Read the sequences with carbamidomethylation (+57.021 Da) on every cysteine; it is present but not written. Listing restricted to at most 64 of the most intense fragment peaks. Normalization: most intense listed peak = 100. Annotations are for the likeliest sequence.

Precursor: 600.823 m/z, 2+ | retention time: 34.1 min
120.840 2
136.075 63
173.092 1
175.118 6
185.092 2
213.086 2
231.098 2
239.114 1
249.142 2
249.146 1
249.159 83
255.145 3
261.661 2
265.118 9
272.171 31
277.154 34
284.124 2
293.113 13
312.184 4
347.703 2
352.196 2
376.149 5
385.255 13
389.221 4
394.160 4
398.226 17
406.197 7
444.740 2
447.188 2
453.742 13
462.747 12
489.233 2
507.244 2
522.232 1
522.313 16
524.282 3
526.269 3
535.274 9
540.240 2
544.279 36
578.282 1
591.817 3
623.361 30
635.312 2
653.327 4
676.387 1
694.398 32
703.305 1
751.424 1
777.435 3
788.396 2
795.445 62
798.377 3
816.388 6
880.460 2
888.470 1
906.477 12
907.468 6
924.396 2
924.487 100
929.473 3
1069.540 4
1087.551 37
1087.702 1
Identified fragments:
- 924.487: y(8)+
- 249.159: a(2)+
- 136.075: imm Y
- 795.445: y(7)+
- 1087.551: y(9)+
- 544.279: y(9)++
- 277.154: b(2)+
- 694.398: y(6)+
- 272.171: y(2)+
- 623.361: y(5)+
- 398.226: y(7)++
- 522.313: y(4)+
- 293.113: YE internal
- 453.742: y(8)-H2O++
- 385.255: y(3)+
- 462.747: y(8)++
- 906.477: y(8)-H2O+
- 265.118: YE-CO internal
- 535.274: y(9)-H2O++
- 406.197: b(3)+
- 175.118: y(1)+
- 816.388: b(7)+
- 907.468: y(8)-NH3+
- 376.149: YET-H2O internal
- 389.221: y(7)-H2O++
- 312.184: y(5)++
- 394.160: YET internal
- 1069.540: y(9)-H2O+
- 591.817: precursor-H2O++
- 777.435: y(7)-H2O+
- 798.377: b(7)-H2O+
- 255.145: y(2)-NH3+
- 929.473: b(8)+
- 507.244: b(4)+
- 352.196: THL internal
- 347.703: y(6)++
- 231.098: ET internal
- 788.396: a(7)+
- 213.086: ET-H2O internal
- 489.233: b(4)-H2O+
- 173.092: TA internal
- 676.387: y(6)-H2O+
- 578.282: b(5)+
- 239.114: TH internal
Sequence: IYETATHLPR
Confidence in the match: 99%
Molecular formula: C54H85N15O16 | Monoisotopic mass: 1199.6299 Da | Share of listed intensity explained: 95% | Bond coverage: 9 of 9 | Neutral mass: 1199.631 Da | Residues whose order the peaks leave open: none

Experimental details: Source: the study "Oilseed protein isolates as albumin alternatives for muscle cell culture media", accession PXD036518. Conditions of this sample: organism: Brassica napus; material: rapeseed protein isolate; extract: alkaline extraction, acid precipitation, soluble at pH 7.2, ultrafiltration 3 kDa. enzyme=trypsin. Mass spectrometer Orbitrap Exploris 480, fragmentation HCD.